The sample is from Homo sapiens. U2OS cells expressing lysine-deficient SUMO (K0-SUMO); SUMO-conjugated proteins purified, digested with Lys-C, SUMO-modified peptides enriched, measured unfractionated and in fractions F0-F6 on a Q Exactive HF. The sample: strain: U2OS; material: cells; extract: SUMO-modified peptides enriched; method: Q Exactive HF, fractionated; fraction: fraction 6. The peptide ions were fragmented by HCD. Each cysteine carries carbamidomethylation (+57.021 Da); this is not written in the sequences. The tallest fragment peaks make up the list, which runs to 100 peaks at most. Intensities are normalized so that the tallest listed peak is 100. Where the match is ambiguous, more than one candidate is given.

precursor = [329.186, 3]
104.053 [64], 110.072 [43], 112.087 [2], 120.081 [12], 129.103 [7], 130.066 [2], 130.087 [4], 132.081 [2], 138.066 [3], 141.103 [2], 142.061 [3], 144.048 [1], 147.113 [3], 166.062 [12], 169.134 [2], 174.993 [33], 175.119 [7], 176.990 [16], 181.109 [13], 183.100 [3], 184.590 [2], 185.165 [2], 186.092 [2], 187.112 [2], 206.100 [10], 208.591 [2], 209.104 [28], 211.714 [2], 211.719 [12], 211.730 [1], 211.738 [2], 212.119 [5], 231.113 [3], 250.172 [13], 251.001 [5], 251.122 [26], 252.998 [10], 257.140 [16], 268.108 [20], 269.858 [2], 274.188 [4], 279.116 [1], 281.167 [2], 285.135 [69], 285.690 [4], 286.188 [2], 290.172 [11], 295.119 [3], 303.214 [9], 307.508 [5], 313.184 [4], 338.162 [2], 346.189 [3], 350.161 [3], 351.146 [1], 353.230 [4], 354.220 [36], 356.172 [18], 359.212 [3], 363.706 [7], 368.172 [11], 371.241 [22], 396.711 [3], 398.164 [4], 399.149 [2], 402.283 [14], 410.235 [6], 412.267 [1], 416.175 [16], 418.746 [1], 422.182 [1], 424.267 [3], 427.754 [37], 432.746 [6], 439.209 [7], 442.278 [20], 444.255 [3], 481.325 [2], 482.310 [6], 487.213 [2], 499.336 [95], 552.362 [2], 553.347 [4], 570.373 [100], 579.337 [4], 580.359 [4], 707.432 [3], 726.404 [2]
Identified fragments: {"147.113": "y1 +K", "303.214": "y2 +R", "402.283": "y3 +V", "499.336": "y4 +P", "250.172": "y4^2", "570.373": "y5 +A", "285.690": "y5^2", "707.432": "y6 +H", "354.220": "y6^2", "427.754": "y7^2 +F", "279.116": "b2 +MF", "416.175": "b3 +H", "208.591": "b3^2", "487.213": "b4 +A", "129.103": "y1-H2O", "130.087": "y1-NH3", "286.188": "y2-NH3", "481.325": "y4-H2O", "482.310": "y4-NH3", "553.347": "y5-NH3", "398.164": "b3-H2O", "251.122": "a2", "181.109": "HA-CO internal", "209.104": "HA internal", "257.140": "FH-CO internal", "285.135": "FH internal", "353.230": "PVR internal", "356.172": "FHA internal", "424.267": "APVR internal", "104.053": "Imm-M", "110.072": "Imm-H", "112.087": "Imm-R-NH3", "120.081": "Imm-F"}
Suggested sequence: MFHAPVRK
Assignment confidence: 0.99
Formula: C45H72N14O9S
Monoisotopic mass: 984.5327 Da
Intensity explained: 68%
Protein: Activity-dependent neuroprotector homeobox protein 2 (ADNP2, Q6IQ32)
Neutral mass: 984.536 Da
Residues the ladder does not order: none